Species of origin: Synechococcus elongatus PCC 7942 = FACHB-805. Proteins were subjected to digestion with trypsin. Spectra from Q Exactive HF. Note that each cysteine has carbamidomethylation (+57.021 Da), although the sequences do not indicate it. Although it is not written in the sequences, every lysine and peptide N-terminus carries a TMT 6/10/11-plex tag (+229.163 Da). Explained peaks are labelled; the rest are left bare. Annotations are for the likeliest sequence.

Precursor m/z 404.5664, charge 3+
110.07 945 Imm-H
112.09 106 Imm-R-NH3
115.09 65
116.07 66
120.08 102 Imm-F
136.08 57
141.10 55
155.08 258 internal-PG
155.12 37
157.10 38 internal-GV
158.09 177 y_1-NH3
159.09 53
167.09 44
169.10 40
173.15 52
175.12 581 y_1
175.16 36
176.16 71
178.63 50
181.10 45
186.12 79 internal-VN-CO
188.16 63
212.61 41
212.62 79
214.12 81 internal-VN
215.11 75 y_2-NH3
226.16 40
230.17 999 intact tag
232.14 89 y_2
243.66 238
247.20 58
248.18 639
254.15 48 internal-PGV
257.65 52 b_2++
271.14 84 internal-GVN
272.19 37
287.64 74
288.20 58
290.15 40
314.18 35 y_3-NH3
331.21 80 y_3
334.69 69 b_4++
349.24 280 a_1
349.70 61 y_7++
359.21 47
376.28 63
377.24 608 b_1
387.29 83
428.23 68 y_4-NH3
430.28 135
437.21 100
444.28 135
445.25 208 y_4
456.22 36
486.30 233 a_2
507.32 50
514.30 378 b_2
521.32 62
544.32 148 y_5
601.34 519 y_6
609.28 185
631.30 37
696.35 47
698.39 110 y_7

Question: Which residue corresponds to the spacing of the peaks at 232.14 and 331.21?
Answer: With a residue mass of 99.07, valine (V) matches the gap of 99.07.

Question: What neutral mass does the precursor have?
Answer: Computed: 1210.677 Da. Method: (m/z − 1.00728) × 3.

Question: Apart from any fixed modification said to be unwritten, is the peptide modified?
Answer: No modifications to list.

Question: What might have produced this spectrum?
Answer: FHPGVNVGR - 99%

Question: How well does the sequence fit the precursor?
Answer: Using the theoretical m/z of 404.5664, one obtains an error of 0.0 ppm.

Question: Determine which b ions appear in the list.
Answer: b1, b2 and b4.

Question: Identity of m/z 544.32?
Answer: For m/z 544.32, the assignment is y_5: the last 5 residues (VNVGR), charge 1+.

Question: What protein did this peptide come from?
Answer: Large ribosomal subunit protein bL27 (rpmA, Q9Z3H6), residues 45 to 53.